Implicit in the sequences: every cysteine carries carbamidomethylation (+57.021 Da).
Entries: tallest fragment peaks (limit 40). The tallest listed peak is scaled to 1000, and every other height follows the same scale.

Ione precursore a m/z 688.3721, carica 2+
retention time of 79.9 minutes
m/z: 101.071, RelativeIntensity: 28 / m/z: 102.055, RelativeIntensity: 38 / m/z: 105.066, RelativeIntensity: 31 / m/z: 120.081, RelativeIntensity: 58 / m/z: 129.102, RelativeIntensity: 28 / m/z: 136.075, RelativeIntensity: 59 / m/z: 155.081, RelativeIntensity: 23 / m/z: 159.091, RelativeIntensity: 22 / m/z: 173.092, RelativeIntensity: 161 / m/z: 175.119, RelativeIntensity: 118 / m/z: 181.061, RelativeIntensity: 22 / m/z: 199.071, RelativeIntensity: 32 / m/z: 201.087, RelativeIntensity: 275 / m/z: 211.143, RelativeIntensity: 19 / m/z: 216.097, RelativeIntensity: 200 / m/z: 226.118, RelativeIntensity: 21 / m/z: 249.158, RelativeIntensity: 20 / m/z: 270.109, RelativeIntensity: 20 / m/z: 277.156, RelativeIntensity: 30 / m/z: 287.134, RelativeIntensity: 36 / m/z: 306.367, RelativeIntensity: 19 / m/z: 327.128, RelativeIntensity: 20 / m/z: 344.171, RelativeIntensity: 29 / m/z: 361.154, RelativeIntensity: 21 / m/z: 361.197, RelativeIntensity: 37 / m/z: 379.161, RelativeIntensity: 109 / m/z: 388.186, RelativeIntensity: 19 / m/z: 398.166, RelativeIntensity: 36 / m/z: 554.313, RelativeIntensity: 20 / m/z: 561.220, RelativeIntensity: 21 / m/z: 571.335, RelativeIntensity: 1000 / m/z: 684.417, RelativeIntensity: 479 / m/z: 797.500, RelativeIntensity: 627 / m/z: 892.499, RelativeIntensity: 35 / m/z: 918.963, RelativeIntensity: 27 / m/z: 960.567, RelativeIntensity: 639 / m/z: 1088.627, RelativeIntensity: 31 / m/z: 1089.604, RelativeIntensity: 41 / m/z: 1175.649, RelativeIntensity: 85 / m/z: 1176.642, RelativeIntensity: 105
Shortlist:
  AESQYLLPIWR	confident
Mods: none
Theoretical neutral mass: 1374.7296 Da
Mass error: +0.0 ppm
Intensity explained: 90%
Source protein: Dynein-1, subspecies f (Dhc98D, Q9VAV5)
Protein's organism: Drosophila melanogaster
Peaks accounted for: 101.071 -> imm. Q, 102.055 -> imm. E, 136.075 -> imm. Y, 159.091 -> imm. W, 173.092 -> a2+, 175.119 -> y1+, 201.087 -> b2+, 211.143 -> internal LP, 216.097 -> internal SQ, 249.158 -> internal YL-CO, 270.109 -> b3-H2O+, 277.156 -> internal YL, 344.171 -> y2-NH3+, 361.197 -> y2+, 379.161 -> internal SQY, 398.166 -> b4-H2O+, 554.313 -> y4-NH3+, 571.335 -> y4+, 684.417 -> y5+, 797.500 -> y6+, 960.567 -> y7+, 1088.627 -> y8+, 1175.649 -> y9+, 1176.642 -> y9+ isotope

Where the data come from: The sample analysed here came from Drosophila melanogaster. Proteomic analysis of sperm isolated from seminal vesicles of Drosophila melanogaster males to expand the sperm proteome. Sperm came from 7-day-old virgin and mated males, about 300 males pooled per replicate, with two biological replicates per condition planned. The sample: strain: w1118; material: sperm from seminal vesicles; time: 7 days old; medium: cornmeal medium. Protease for the digest: trypsin. Instrument: Q Exactive.